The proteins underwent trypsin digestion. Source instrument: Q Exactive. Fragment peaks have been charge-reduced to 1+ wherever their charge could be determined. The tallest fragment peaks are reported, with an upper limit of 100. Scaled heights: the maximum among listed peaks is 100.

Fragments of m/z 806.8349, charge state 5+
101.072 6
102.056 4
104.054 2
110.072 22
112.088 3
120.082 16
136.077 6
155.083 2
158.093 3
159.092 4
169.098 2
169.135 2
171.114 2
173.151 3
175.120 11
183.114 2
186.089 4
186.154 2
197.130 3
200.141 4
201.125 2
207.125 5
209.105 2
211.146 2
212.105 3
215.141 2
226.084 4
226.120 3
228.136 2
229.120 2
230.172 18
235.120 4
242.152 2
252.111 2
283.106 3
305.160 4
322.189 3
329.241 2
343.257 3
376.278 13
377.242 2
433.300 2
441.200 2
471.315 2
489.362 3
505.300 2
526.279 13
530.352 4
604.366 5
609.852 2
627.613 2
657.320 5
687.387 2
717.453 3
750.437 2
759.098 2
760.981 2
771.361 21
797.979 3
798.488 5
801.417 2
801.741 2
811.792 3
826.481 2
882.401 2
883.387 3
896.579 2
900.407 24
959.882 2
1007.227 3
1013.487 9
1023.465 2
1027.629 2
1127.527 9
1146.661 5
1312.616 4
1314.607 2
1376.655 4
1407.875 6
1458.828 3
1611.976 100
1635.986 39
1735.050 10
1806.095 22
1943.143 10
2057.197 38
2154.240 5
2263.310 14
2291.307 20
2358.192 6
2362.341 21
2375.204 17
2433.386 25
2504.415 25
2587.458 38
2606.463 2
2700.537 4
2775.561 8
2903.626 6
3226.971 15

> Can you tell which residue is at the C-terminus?
Arginine (R)

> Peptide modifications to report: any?
Yes. Modification list: a TMT 6/10/11-plex tag on the N-terminus.

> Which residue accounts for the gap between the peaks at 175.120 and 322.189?
With a residue mass of 147.068, phenylalanine (F) matches the gap of 147.069.

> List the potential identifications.
(+229.16)-FQVLPGRPAVILDVAHNPHAAATLGQNLENMGFFR (near certain, 99%)

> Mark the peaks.
101.072 immonium Q | 102.056 immonium E | 104.054 immonium M | 110.072 immonium H | 112.088 immonium R-NH3 | 120.082 immonium F | 155.083 int PG | 158.093 y1-NH3 | 169.098 int PA | 171.114 int AV | 175.120 y1 | 186.089 int GQ | 197.130 int TL-H2O | 200.141 int QV-CO | 201.125 int LD-CO | 207.125 int PH-CO | 209.105 int AH | 211.146 int LP | 212.105 int NP | 215.141 int TL | 228.136 int QV | 229.120 int LD | 230.172 whole tag | 235.120 int PH | 252.111 int HN | 305.160 y2-NH3 | 322.189 y2 | 377.242 b1 | 505.300 b2 | 526.279 y4 | 604.366 b3 | 657.320 y5 | 717.453 b4 | 760.981 b12++ | 771.361 y6 | 811.792 b21+++ | 882.401 y7-H2O | 883.387 y7-NH3 | 900.407 y7 | 1013.487 y8 | 1027.629 b7 | 1127.527 y9 | 1312.616 y11 | 1407.875 b11 | 1635.986 b13 | 1735.050 b14 | 1806.095 b15 | 1943.143 b16 | 2057.197 b17 | 2154.240 b18 | 2263.310 a19 | 2291.307 b19 | 2362.341 b20 | 2433.386 b21 | 2504.415 b22 | 2587.458 b23-H2O | 2700.537 b24-H2O | 2775.561 b25 | 2903.626 b26

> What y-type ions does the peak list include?
y1, y2, y4, y5, y6, y7, y8, y9 and y11.

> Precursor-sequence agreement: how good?
Against the calculated m/z of 806.8345, the error is +0.5 ppm.

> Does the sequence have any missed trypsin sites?
There are none.